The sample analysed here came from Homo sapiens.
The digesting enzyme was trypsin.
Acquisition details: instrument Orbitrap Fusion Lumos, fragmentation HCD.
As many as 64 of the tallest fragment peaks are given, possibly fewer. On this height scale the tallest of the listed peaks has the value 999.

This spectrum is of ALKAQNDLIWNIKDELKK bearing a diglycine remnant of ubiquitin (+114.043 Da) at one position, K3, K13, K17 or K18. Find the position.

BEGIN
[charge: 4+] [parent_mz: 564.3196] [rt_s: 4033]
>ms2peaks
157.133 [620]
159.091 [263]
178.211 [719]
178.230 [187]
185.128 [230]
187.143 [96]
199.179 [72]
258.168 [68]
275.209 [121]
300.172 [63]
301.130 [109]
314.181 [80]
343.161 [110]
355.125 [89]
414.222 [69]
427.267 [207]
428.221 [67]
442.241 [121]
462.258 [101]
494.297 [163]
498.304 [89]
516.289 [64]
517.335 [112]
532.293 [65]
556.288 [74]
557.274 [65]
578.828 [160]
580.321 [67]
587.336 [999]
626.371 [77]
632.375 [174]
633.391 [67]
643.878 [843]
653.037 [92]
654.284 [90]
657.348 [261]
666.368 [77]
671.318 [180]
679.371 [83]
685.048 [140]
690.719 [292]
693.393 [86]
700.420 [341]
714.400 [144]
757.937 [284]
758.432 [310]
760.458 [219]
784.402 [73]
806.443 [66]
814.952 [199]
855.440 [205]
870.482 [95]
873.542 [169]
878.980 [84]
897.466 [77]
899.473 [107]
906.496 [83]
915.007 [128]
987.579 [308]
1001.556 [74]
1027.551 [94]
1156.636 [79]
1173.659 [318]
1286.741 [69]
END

There is a fit between y9^2 at 587.336, y10^2 at 643.878 and y11^2 at 700.420 and K3, and none between y9^2 at 587.336, y10^2 at 643.878 and y11^2 at 700.420 and K13. The observation of y9^2 at 587.336, y10^2 at 643.878 and y11^2 at 700.420 is consistent with K3 and inconsistent with K17. y9^2 at 587.336, y10^2 at 643.878 and y11^2 at 700.420 can be matched with the modification on K3, but not with it on K18. The modification is located at K3, i.e. ALK(gg)AQNDLIWNIKDELKK.

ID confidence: almost certain, 99%
Identified fragments: 275.209 -> y2 | 517.335 -> y4 | 760.458 -> y6 | 873.542 -> y7 | 987.579 -> y8 | 494.297 -> y8^2 | 1173.659 -> y9 | 587.336 -> y9^2 | 1286.741 -> y10 | 643.878 -> y10^2 | 700.420 -> y11^2 | 757.937 -> y12^2 | 814.952 -> y13^2 | 878.980 -> y14^2 | 690.719 -> y16^3 | 185.128 -> b2 | 427.267 -> b3 | 498.304 -> b4 | 626.371 -> b5 | 855.440 -> b7 | 428.221 -> b7^2 | 1156.636 -> y9-NH3 | 578.828 -> y9-NH3^2 | 806.443 -> y13-NH3^2 | 870.482 -> y14-NH3^2 | 532.293 -> b9-H2O^2 | 157.133 -> a2 | 300.172 -> int. IW | 301.130 -> int. WN | 314.181 -> int. K(gg)A | 343.161 -> int. NDL | 442.241 -> int. K(gg)AQ | 556.288 -> int. K(gg)AQN | 159.091 -> imm W | 758.432 -> y12^2 M+1